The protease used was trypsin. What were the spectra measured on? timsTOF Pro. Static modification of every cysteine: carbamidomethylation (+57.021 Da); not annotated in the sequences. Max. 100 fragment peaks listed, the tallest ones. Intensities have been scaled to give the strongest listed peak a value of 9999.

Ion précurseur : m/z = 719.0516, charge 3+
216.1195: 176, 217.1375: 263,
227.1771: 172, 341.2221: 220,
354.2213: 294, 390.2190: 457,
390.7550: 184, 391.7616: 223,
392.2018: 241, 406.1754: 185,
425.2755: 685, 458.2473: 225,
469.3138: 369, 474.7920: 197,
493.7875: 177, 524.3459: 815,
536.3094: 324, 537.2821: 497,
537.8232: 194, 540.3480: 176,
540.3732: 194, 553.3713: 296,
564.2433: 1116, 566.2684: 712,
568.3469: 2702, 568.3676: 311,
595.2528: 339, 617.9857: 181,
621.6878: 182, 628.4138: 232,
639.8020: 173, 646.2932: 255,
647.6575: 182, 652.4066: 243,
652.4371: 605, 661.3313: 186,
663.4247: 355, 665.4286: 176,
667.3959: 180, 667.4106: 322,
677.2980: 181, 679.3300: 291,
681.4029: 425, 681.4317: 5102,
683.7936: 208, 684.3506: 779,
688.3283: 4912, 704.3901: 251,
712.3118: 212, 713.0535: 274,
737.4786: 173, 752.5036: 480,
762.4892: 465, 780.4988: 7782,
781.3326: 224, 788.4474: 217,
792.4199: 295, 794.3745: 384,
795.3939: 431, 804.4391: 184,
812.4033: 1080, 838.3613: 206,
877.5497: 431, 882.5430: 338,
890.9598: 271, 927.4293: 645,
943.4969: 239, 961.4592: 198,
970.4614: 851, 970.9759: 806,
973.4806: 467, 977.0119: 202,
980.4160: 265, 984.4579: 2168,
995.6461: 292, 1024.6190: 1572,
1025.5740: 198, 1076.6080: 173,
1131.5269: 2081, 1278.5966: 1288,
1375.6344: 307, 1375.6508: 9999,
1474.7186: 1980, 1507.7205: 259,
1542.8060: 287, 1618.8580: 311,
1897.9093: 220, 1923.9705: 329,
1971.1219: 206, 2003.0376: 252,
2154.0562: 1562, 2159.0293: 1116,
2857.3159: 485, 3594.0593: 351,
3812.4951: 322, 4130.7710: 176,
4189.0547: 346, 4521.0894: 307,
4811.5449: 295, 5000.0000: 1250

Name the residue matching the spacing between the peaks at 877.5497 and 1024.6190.
The spacing of 147.0693 matches phenylalanine (F), whose residue mass is 147.0684.

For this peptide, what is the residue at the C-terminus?
Lysine (K).

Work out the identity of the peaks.
int. II	227.1771
b7 2+	341.2221
y3	390.2190
b8 2+	390.7550
int. PTII	425.2755
int. PTIIV	524.3459
y4	537.2821
a6	540.3480
int. PFFGD	564.2433
y9 2+	566.2684
b6	568.3469
y10 2+	639.8020
b7-H2O	663.4247
y11-H2O 2+	679.3300
b7	681.4317
y5	684.3506
y11 2+	688.3283
prec-H2O 3+	713.0535
a8	752.5036
b8-H2O	762.4892
b8	780.4988
y6	812.4033
b9	877.5497
y7	927.4293
y8	984.4579
b10	1024.6190
y9	1131.5269
y10	1278.5966
y11	1375.6508
y12	1474.7186
b15	1618.8580

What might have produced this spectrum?
AGKPTIIVPFFGDQFFWGK [99%]

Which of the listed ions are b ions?
b6, b7, b8, b9, b10 and b15.

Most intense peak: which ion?
The ion y11 gives the peak at m/z 1375.6508; it corresponds to the last 11 residues (PFFGDQFFWGK), charge 1+.

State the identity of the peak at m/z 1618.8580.
The m/z 1618.8580 peak is b15, meaning the first 15 residues (AGKPTIIVPFFGDQF), charge 1+.